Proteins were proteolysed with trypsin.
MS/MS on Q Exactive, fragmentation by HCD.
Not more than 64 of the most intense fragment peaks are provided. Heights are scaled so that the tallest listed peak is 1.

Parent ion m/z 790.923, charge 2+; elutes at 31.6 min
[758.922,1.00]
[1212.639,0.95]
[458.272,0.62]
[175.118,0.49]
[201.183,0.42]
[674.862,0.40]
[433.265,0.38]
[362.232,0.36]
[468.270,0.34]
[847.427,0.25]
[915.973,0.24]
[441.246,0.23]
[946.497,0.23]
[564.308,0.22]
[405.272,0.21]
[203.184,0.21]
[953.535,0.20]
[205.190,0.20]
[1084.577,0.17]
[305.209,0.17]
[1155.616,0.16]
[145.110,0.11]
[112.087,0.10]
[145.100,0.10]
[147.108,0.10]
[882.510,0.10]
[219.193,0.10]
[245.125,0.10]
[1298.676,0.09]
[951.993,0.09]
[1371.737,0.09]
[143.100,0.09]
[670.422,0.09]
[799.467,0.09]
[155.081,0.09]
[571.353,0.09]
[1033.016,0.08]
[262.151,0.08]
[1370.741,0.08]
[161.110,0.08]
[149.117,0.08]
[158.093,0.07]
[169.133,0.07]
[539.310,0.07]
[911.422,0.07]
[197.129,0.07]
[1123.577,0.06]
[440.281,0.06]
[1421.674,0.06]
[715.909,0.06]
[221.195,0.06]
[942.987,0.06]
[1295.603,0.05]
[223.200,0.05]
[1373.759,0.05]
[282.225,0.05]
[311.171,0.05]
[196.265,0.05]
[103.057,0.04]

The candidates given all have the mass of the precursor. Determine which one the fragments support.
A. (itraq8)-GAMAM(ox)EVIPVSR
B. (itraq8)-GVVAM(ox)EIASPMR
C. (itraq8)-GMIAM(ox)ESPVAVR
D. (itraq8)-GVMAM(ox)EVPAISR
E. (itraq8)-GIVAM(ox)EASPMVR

Select A ((itraq8)-GAMAM(ox)EVIPVSR).

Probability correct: 0.99
What each peak is: R-NH3 immonium = 112.09, y(1)-NH3 = 158.09, y(1) = 175.12, y(2)-NH3 = 245.13, y(2) = 262.15, tag ion = 305.21, b(1) = 362.23, a(2) = 405.27, b(2) = 433.27, y(4)-NH3 = 441.25, y(4) = 458.27, b(3) = 564.31, y(5) = 571.35, y(6) = 670.42, precursor-CH4SO++ = 758.92, y(7) = 799.47, b(6)-CH4SO = 847.43, b(6) = 911.42, y(8) = 946.50, y(9)-CH4SO = 953.54, y(10)-CH4SO = 1084.58, b(8) = 1123.58, y(11)-CH4SO = 1155.62